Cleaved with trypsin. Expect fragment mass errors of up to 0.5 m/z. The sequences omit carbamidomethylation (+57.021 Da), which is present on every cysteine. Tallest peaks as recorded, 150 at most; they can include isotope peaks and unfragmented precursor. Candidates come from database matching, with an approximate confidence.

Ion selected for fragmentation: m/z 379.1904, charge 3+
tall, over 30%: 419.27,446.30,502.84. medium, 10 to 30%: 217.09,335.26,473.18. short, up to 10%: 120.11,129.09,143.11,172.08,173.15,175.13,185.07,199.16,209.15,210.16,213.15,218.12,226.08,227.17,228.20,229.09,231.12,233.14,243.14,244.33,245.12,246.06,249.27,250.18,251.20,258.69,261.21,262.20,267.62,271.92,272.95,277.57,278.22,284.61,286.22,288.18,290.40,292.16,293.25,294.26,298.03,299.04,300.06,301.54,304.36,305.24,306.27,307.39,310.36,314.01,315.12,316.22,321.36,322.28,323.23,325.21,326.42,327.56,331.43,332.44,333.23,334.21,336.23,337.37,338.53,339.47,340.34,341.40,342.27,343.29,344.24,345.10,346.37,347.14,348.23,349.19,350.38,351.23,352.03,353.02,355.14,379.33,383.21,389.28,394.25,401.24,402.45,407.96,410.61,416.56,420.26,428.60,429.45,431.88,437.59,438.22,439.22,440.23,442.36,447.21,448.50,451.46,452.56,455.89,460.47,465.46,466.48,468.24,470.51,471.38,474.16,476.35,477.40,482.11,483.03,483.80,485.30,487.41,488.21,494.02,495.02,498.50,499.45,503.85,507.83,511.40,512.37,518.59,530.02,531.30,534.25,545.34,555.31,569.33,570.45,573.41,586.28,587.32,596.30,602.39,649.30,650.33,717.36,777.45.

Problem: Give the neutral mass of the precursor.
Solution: 1134.549 Da = 3 × (m/z − 1.00728).

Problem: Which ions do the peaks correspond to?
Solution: y2 at 322.28, y3 at 419.27, y3²⁺ at 210.16, y4 at 534.25, y5 at 649.30, y6²⁺ at 389.28, y7²⁺ at 446.30, y8²⁺ at 502.84, b2 at 245.12, b8-NH3²⁺ at 473.18, a2 at 217.09, y3 M+1 at 420.26, y5 M+1 at 650.33

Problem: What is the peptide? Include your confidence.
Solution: MINKDDPFR
Match probability: 99%

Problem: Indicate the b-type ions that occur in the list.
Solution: b2.

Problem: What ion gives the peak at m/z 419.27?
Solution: m/z 419.27 is y3: the last 3 residues (PFR), charge 1+.